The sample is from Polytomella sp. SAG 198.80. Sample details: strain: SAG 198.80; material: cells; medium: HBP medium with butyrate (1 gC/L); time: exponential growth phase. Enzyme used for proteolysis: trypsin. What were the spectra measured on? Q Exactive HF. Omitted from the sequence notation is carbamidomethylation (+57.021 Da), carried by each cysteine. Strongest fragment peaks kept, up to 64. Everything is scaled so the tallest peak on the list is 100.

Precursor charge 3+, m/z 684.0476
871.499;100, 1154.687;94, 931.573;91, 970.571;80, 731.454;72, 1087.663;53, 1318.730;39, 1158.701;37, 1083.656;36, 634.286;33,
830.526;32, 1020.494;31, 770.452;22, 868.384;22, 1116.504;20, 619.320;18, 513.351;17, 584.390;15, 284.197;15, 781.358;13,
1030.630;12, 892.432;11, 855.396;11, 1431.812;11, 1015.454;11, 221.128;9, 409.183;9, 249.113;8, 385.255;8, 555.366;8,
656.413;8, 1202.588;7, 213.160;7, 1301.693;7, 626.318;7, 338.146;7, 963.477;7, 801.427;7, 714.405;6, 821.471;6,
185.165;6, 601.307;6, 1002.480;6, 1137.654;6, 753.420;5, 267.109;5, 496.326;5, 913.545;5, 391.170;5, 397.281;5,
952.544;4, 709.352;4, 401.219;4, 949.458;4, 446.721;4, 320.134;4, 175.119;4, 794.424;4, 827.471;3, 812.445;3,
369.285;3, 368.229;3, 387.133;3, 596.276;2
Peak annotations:
175.119 → y(1) +R
513.351 → y(4) +PLK
584.390 → y(5) +A
731.454 → y(6) +F
830.526 → y(7) +V
931.573 → y(8) +T
1087.663 → y(10) +GV
1158.701 → y(11) +A
1318.730 → y(12) +C
1431.812 → y(13) +L
267.109 → b(2) +EH
338.146 → b(3) +A
409.183 → b(4) +A
619.320 → b(6) +PL
892.432 → b(8) +LC
446.721 → b(8)²⁺
963.477 → b(9) +A
1020.494 → b(10) +G
496.326 → y(4)-NH3
320.134 → b(3)-H2O
391.170 → b(4)-H2O
601.307 → b(6)-H2O
1002.480 → b(10)-H2O
1202.588 → b(12)-H2O
Putative IDs:
#1 EHAAPLLCAGVTVFAPLKR, probability 0.99
PTMs: only the fixed ones; Theoretical neutral mass: 2049.1194 Da; Mass error: +0.8 ppm; Cleavages seen: 14 of 18; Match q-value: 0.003; Neutral mass: 2049.121 Da; Residues the ladder does not order: E1-H2, P5-L6, P16-K18